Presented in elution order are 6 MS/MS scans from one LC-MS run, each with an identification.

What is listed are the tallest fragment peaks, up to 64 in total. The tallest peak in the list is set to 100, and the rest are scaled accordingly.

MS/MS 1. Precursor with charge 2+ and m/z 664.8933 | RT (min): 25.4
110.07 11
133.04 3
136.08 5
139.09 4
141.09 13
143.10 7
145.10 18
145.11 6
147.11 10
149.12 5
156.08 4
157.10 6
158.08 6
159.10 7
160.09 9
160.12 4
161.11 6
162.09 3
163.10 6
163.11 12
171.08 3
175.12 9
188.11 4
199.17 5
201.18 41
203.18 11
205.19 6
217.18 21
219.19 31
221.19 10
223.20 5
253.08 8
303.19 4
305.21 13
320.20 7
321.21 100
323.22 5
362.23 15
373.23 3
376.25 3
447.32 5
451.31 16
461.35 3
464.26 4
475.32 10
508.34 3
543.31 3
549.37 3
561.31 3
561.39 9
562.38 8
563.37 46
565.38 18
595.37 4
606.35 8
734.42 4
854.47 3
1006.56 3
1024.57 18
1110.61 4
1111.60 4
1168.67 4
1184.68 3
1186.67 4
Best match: [iTRAQ8plex]-GLMQSGK[iTRAQ8plex] - fairly confident
Ions assigned:
* 362.23 = b1
* 447.32 = a2
* 451.31 = y1
* 475.32 = b2
* 508.34 = y2
* 595.37 = y3
* 606.35 = b3
* 734.42 = b4
* 854.47 = y5

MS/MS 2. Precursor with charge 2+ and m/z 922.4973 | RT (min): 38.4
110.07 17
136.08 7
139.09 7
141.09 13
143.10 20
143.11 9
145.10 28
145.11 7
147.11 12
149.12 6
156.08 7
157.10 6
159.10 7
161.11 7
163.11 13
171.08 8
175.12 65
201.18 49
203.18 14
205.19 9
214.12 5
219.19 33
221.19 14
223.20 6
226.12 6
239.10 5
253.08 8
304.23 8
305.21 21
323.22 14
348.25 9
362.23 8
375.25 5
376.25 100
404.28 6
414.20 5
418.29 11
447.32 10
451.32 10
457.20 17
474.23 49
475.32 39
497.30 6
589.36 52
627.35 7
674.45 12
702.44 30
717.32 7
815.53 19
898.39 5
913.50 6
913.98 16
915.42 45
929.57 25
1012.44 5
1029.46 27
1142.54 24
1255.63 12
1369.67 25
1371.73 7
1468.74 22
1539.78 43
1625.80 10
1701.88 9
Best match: [iTRAQ8plex]-AVNILNPTGGEPSDR - confident
Ions assigned:
* 175.12 = y1
* 214.12 = int VN
* 348.25 = a1
* 376.25 = b1
* 447.32 = a2
* 457.20 = y4-NH3
* 474.23 = y4
* 475.32 = b2
* 589.36 = b3
* 674.45 = a4
* 702.44 = b4
* 717.32 = y7
* 815.53 = b5
* 898.39 = y9-NH3
* 913.50 = parent-H2O 2+
* 913.98 = parent-NH3 2+
* 915.42 = y9
* 929.57 = b6
* 1012.44 = y10-NH3
* 1029.46 = y10
* 1142.54 = y11
* 1255.63 = y12
* 1369.67 = y13
* 1468.74 = y14

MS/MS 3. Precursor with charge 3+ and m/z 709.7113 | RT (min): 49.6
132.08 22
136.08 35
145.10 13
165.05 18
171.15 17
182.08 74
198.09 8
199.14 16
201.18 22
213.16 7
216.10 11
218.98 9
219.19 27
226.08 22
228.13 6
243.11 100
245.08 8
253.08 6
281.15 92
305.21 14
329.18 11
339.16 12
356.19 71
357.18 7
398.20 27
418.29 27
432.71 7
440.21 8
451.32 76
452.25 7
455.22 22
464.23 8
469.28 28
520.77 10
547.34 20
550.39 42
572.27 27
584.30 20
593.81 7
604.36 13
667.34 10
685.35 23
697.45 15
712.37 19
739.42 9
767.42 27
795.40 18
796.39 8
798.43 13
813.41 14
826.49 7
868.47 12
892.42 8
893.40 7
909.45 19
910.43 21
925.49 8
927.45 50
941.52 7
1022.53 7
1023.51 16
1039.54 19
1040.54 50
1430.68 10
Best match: [iTRAQ8plex]-LEGYTGNFDEFVK[iTRAQ8plex] - confident
Ions assigned:
* 136.08 = Imm-Y
* 305.21 = whole tag
* 418.29 = b1
* 451.32 = y1
* 547.34 = b2
* 550.39 = y2
* 604.36 = b3
* 697.45 = y3
* 739.42 = a4
* 767.42 = b4
* 826.49 = y4
* 868.47 = b5
* 925.49 = b6
* 941.52 = y5
* 1022.53 = b7-NH3
* 1039.54 = b7
* 1430.68 = b10

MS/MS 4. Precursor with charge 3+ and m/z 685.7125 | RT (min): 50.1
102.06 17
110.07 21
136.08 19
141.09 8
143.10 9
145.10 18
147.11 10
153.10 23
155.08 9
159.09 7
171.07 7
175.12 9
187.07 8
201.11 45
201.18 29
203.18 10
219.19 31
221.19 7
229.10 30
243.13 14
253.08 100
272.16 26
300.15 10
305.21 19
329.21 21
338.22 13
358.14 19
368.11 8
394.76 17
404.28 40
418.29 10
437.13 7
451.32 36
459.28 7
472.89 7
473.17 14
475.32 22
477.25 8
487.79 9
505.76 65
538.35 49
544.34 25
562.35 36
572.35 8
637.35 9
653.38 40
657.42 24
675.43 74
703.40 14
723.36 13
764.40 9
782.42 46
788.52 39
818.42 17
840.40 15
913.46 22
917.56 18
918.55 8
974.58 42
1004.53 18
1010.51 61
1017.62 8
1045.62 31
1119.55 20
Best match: [iTRAQ8plex]-VASLLEGAPMEDSK[iTRAQ8plex] - confident
Ions assigned:
* 102.06 = Imm-E
* 187.07 = int EG
* 201.11 = int PM-CO
* 229.10 = int PM
* 243.13 = int LE
* 272.16 = int ASL
* 300.15 = int LEG
* 305.21 = whole tag
* 358.14 = int PME
* 404.28 = b1
* 451.32 = y1
* 473.17 = int PMED
* 475.32 = b2
* 505.76 = y6 2+
* 538.35 = y2
* 544.34 = b3-H2O
* 562.35 = b3
* 653.38 = y3
* 657.42 = b4-H2O
* 675.43 = b4
* 764.40 = y4-H2O
* 782.42 = y4
* 788.52 = b5
* 913.46 = y5
* 917.56 = b6
* 974.58 = b7
* 1010.51 = y6
* 1017.62 = a8
* 1045.62 = b8

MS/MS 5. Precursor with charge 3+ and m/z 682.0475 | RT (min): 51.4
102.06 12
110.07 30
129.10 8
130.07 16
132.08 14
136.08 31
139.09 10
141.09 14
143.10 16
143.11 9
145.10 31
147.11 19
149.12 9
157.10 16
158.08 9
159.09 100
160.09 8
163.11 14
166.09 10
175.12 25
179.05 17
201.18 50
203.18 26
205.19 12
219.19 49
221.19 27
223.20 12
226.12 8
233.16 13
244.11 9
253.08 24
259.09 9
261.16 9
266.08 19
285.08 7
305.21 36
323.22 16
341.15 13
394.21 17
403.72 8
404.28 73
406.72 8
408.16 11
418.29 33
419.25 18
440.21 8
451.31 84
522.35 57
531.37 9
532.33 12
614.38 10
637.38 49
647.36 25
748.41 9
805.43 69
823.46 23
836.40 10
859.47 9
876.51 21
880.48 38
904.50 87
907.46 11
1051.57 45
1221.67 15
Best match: [iTRAQ8plex]-NLDTGVFLGWDAK[iTRAQ8plex] - confident
Ions assigned:
* 129.10 = int GV-CO
* 157.10 = int GV
* 159.09 = Imm-W
* 233.16 = int FL-CO
* 244.11 = int GW
* 261.16 = int FL
* 403.72 = y4-NH3 2+
* 419.25 = b1
* 451.31 = y1
* 522.35 = y2
* 532.33 = b2
* 637.38 = y3
* 647.36 = b3
* 748.41 = b4
* 805.43 = b5
* 823.46 = y4
* 876.51 = a6
* 880.48 = y5
* 904.50 = b6
* 1051.57 = b7
* 1221.67 = b9

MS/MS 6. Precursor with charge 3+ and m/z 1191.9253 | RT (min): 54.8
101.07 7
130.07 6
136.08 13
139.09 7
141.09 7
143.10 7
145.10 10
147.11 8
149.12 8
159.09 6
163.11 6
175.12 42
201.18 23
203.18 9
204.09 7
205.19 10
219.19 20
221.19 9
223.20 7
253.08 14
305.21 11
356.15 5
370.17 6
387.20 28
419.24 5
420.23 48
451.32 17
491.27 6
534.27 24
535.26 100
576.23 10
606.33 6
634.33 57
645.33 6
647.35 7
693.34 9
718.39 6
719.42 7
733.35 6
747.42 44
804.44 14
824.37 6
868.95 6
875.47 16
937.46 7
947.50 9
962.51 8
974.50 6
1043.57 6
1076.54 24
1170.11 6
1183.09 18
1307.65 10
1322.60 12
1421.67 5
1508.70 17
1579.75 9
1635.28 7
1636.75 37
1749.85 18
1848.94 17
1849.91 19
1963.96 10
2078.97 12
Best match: [iTRAQ8plex]-GESDMLSQANQMLEAEK[iTRAQ8plex]ESLENEVQR - fairly confident
Ions assigned:
* 101.07 = Imm-Q
* 175.12 = y1
* 491.27 = b2
* 645.33 = y5
* 693.34 = b4
* 824.37 = b5
* 937.46 = b6
* 974.50 = y8

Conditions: Sample origin: Penaeus vannamei. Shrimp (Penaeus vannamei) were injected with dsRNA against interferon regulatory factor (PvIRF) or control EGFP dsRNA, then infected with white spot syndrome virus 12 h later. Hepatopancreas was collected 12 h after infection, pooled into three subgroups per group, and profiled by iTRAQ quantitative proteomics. The sample: material: hepatopancreas; treatment: white spot syndrome virus infection; time: 12 h post infection. The peptides result from digestion with trypsin. Which instrument? Q Exactive HF.